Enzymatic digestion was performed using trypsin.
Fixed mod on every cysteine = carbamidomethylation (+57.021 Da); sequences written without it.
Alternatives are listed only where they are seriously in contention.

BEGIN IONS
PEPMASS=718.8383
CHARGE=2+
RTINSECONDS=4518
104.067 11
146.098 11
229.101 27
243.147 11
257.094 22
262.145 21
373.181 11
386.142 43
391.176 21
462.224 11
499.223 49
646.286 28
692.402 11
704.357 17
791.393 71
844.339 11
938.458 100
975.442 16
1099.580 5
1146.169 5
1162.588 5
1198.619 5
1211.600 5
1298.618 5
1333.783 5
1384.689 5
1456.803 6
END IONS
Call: HTPYM(ox)VQPEYR (0.80)
Marked peaks: b6^2 (373.181) | b4 (499.223) | b5 (646.286) | y6 (791.393) | y7 (938.458) | y9 (1198.619)